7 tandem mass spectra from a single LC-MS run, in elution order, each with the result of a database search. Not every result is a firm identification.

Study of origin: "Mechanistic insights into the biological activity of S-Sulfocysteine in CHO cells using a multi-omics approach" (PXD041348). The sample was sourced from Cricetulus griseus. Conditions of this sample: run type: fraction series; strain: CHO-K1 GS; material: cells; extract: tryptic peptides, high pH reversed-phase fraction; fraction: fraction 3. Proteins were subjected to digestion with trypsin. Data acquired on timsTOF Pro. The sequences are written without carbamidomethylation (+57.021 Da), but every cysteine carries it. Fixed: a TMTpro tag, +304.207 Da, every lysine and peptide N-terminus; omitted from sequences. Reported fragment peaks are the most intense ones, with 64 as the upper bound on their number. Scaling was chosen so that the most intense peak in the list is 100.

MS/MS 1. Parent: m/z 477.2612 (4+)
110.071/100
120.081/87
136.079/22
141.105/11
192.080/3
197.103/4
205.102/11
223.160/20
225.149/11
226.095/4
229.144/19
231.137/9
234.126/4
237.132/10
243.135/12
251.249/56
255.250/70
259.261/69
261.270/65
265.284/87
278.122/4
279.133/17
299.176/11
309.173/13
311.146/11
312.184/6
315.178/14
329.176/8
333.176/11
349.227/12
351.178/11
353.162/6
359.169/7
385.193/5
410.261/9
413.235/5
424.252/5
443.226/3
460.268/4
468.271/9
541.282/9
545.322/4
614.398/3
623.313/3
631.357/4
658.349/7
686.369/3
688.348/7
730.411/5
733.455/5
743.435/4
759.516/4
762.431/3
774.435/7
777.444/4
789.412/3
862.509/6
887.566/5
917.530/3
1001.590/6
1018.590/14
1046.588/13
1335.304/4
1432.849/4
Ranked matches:
#1 GRLESAQATFQTHR	fairly confident
Calculated mass: 1905.0141 Da
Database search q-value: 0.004
Order not fixed by the main ion series: G1-S5, A6-Q7, Q11-T12, H13-R14
Annotated peaks: 110.071 -> imm H; 120.081 -> imm F; 1018.590 -> a_7+; 1046.588 -> b_7+; 541.282 -> y_4+; 688.348 -> y_5+; 312.184 -> y_2+; 424.252 -> b_5++; 743.435 -> b_4-NH3+; 789.412 -> y_6+; 614.398 -> b_3-NH3+

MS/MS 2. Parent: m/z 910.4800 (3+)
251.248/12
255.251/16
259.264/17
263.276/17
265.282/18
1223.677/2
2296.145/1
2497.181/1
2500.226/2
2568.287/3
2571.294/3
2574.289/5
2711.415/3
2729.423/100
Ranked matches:
#1 EQNDKPYCQSCFLK	tentative
Annotated peaks: 2729.423 -> precursor+; 1223.677 -> b_5+; 2296.145 -> y_13+

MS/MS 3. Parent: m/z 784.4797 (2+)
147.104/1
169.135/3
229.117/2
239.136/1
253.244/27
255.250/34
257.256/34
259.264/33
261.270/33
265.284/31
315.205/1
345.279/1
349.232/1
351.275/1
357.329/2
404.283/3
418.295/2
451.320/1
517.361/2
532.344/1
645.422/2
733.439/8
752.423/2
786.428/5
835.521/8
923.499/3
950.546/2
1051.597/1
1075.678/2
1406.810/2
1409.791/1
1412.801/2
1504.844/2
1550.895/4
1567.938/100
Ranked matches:
#1 VITDPSLSK	fairly confident
Calculated mass: 1566.9478 Da
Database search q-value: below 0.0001
Order not fixed by the main ion series: P5-S8
Annotated peaks: 835.521 -> y_5+; 733.439 -> b_4+; 404.283 -> b_1+; 950.546 -> y_6+; 1051.597 -> y_7+; 451.320 -> y_1+

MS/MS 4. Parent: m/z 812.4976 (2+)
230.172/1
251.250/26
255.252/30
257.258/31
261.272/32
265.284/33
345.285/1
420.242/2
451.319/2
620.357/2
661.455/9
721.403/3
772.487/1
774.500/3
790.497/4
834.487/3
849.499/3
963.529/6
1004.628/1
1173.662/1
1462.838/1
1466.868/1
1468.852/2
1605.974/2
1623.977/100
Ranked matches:
#1 DISTLEPLK	tentative
#2 DLSTIEPLK	doubtful
Mass alone cannot separate the I and L versions.
Annotated peaks, assuming the first: 1623.977 -> precursor+; 661.455 -> y_3+; 963.529 -> b_6+; 790.497 -> y_4+; 834.487 -> b_5+; 721.403 -> b_4+; 451.319 -> y_1+; 420.242 -> b_1+; 620.357 -> b_3+; 1173.662 -> b_8+; 772.487 -> y_4-H2O+; 1004.628 -> y_6+

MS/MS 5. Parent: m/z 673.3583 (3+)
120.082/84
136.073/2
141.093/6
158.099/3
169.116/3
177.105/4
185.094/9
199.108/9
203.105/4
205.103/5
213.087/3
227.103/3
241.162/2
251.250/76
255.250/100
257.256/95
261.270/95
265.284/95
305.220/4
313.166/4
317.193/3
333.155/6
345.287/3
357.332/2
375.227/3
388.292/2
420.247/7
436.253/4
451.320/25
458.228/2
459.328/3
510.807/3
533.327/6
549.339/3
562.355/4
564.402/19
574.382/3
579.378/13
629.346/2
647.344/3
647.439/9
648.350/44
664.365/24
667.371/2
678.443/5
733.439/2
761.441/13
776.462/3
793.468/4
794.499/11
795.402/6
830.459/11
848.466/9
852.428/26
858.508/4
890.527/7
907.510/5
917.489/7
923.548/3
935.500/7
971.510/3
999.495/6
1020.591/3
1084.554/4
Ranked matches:
#1 MIDMGFEPDVQK	confident
Calculated mass: 2017.0510 Da
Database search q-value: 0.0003
Order not fixed by the main ion series: none
Annotated peaks: 120.082 -> imm F; 852.428 -> b_5+; 451.320 -> y_1+; 664.365 -> b_3+; 579.378 -> y_2+; 890.527 -> y_5+; 795.402 -> b_4+; 999.495 -> b_6+; 678.443 -> y_3+; 793.468 -> y_4+; 436.253 -> b_1+; 562.355 -> y_2-NH3+; 549.339 -> b_2+

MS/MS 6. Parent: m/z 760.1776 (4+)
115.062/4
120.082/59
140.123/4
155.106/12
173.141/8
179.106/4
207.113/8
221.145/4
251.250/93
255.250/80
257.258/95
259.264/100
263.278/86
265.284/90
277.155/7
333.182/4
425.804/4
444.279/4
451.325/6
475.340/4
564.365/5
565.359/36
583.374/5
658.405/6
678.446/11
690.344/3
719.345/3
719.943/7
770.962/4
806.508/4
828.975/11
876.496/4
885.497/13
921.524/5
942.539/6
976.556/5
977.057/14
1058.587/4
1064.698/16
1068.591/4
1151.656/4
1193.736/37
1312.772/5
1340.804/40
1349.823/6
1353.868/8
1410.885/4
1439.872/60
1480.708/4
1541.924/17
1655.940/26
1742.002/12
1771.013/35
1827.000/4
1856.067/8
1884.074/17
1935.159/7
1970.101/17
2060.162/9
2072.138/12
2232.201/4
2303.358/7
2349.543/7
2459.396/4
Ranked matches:
#1 IKVDEFVTDNLSFDQINK	confident
Calculated mass: 3036.6953 Da
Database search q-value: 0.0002
Order not fixed by the main ion series: I1-K2, L11-S12
Annotated peaks: 1439.872 -> b_7+; 120.082 -> imm F; 1340.804 -> b_6+; 1193.736 -> b_5+; 565.359 -> y_2+; 1655.940 -> b_9+; 1970.101 -> b_12+; 1064.698 -> b_4+; 977.057 -> b_12-NH3++; 885.497 -> b_10++; 678.446 -> y_3+; 451.325 -> y_1+; 921.524 -> y_5+; 976.556 -> b_12-H2O++; 806.508 -> y_4+; 2232.201 -> b_14+; 770.962 -> b_8++; 475.340 -> b_3++; 1068.591 -> y_6+; 876.496 -> b_10-H2O++; 425.804 -> b_2++

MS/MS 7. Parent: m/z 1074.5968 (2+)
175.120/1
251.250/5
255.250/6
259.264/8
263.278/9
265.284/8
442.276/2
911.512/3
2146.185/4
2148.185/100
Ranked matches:
#1 DSYIEVLLPLGSDPGLR	tentative
Annotated peaks: 2148.185 -> precursor+; 911.512 -> y_9+; 442.276 -> y_4+; 175.120 -> y_1+